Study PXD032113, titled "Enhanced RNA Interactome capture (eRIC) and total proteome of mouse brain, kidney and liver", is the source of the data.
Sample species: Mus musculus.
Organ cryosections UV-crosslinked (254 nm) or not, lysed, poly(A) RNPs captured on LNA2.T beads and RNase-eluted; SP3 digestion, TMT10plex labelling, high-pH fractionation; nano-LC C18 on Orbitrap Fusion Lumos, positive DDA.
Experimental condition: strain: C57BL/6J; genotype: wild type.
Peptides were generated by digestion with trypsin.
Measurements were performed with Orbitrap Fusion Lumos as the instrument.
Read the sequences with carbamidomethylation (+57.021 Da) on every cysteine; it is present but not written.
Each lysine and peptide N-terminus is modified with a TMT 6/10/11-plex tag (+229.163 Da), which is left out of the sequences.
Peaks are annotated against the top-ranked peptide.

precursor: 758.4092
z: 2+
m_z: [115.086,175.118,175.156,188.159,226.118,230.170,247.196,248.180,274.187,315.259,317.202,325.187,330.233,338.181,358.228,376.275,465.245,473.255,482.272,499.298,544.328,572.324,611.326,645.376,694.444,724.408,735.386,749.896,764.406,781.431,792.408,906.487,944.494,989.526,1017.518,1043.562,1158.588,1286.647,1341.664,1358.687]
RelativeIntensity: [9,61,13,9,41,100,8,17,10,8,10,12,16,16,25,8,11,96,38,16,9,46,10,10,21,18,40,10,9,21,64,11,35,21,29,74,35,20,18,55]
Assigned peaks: y1 at 175.118 | y2 at 274.187 | y4 at 499.298 | y6 at 724.408 | y7 at 781.431 | y8 at 944.494 | y9 at 1043.562 | y10 at 1158.588 | b1 at 358.228 | b2 at 473.255 | b3 at 572.324 | b4 at 735.386 | b5 at 792.408 | b7 at 1017.518 | y4-17 at 482.272 | y7-17 at 764.406 | a1 at 330.233 | a3 at 544.328 | a7 at 989.526 | p-17(2+) at 749.896 | PQ internal at 226.118 | PQV internal at 325.187 | intact tag at 230.170
Putative IDs: {"QDVYGPQPQVR": "very strong"}
Modified residues: only the fixed ones
Elemental formula: C64[13C]4H107N18[15N]O20
Theoretical neutral mass: 1514.8044 Da
Backbone bonds with an ion: 8 of 10
Measured neutral mass: 1514.804 Da
Residues the ladder does not order: P6-Q7, P8-Q9